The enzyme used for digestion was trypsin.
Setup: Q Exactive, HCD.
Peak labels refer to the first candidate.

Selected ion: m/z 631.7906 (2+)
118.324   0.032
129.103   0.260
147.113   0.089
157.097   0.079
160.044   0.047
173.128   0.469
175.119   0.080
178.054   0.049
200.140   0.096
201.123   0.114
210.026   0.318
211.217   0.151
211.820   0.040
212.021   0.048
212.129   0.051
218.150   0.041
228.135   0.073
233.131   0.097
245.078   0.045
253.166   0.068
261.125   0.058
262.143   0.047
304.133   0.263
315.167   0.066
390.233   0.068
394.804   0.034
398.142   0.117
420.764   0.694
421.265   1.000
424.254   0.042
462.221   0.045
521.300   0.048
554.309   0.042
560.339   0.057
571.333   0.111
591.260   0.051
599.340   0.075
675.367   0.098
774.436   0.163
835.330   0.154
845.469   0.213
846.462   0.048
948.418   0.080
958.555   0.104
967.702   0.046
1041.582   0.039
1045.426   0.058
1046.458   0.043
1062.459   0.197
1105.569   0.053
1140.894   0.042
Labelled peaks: 147.113 (y1) | 218.150 (y2) | 462.221 (y4) | 591.260 (y5) | 835.330 (y7) | 948.418 (y8) | 1062.459 (y9) | 201.123 (b2) | 315.167 (b3) | 1045.426 (b9) | 129.103 (y1-H2O) | 200.140 (y2-H2O) | 173.128 (a2)
Ranking:
1. SLNLDEEDEAK, probability 0.99
Modified residues: none; Molecular formula: C51H83N13O24; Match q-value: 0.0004; Observed mass: 1261.567 Da; Residues whose order the peaks leave open: S1-L2, D5-E6, D8-E9
Likely co-fragmented peptide: GVM(+15.99)LAVDAVKDK, charge 2, m/z 631.34; its peaks: 157.097 (b2) | 304.133 (b3) | 390.233 (y3) | 560.339 (y5) | 675.367 (y6) | 774.436 (y7) | 845.469 (y8) | 958.555 (y9)